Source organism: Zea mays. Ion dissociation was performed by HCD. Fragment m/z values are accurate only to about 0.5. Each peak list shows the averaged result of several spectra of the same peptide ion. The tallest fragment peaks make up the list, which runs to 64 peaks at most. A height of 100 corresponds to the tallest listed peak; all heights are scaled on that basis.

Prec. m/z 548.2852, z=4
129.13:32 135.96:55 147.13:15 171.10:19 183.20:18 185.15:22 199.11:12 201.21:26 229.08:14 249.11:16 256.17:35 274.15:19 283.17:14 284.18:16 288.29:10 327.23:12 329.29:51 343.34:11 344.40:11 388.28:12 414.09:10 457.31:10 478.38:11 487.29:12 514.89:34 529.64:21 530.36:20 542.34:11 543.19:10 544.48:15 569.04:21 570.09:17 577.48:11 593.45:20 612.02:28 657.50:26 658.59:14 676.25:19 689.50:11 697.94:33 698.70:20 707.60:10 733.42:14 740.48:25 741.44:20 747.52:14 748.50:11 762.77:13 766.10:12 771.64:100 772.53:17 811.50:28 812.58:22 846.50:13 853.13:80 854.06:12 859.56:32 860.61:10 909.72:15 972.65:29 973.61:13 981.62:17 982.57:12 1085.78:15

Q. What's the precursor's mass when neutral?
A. Using (m/z − 1.00728) × 4, the mass is 2189.112 Da.

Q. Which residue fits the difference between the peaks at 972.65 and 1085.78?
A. Between the peaks lies a gap of 113.13, matching leucine or isoleucine (L/I), for which the residue mass is 113.08.

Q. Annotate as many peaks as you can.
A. [(147.13, "y1"), (388.28, "y4"), (657.50, "y6"), (329.29, "y6++"), (772.53, "y7"), (859.56, "y8"), (972.65, "y9"), (1085.78, "y10"), (612.02, "y11++"), (697.94, "y13++"), (771.64, "y14++"), (514.89, "y14+++"), (853.13, "y15++"), (909.72, "y16++"), (274.15, "b3"), (129.13, "y1-H2O"), (256.17, "b3-H2O"), (544.48, "y5 or b10-H2O++"), (135.96, "immonium Y"), (658.59, "y6 isotope"), (860.61, "y8 isotope"), (973.61, "y9 isotope")]

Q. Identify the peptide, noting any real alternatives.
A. GSEVIYFGDHLLSDLRGPSK
Certainty: firm
Other contenders: -

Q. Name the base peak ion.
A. Ion: y14++. m/z: 771.64. Corresponds to the last 14 residues (FGDHLLSDLRGPSK), charge 2+.

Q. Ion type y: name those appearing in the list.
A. y1, y4, y6, y7, y8, y9, y10, y11, y13, y14, y15 and y16.

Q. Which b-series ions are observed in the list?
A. b3.